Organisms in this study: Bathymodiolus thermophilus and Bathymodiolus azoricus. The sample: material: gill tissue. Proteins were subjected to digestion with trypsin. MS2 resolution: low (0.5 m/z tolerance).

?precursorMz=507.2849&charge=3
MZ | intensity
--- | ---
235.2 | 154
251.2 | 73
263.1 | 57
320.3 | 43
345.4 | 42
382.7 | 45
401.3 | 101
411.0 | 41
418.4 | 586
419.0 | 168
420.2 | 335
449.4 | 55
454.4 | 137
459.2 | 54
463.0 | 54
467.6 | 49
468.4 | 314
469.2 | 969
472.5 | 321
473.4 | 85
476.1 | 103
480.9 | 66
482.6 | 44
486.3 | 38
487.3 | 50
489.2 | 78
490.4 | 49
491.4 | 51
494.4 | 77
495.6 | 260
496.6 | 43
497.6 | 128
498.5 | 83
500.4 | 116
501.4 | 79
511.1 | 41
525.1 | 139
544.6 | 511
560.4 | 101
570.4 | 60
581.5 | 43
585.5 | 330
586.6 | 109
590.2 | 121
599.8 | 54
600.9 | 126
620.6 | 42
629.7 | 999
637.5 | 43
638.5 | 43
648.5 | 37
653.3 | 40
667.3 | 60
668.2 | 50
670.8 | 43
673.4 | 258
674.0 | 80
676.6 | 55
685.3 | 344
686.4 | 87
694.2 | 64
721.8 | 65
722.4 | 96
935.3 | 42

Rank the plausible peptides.
DFGLHDLHIALLR
Probability correct: 99%
Not ruled out: -

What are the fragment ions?
235.2 is a2 | 263.1 is b2 | 320.3 is b3 | 401.3 is y3 | 418.4 is y7^2 | 420.2 is y11^3 | 454.4 is y4-H2O | 468.4 is b8^2 | 469.2 is y12^3 | 472.5 is y4 | 473.4 is y4+i | 476.1 is y8^2 | 525.1 is b9^2 | 544.6 is y9^2 | 560.4 is b10^2 | 570.4 is b5 | 585.5 is y5 | 586.6 is y5+i | 600.9 is y10^2 | 629.7 is y11^2 | 667.3 is b6-H2O | 673.4 is b12^2 | 685.3 is b6 | 686.4 is b6+i | 722.4 is y6

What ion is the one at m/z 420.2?
The annotation at m/z 420.2 is y11^3, which stands for the last 11 residues (GLHDLHIALLR), charge 3+.

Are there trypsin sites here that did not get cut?
No.

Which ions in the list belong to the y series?
y3, y4, y5, y6, y7, y8, y9, y10, y11 and y12.

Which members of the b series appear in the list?
b2, b3, b5, b6, b8, b9, b10 and b12.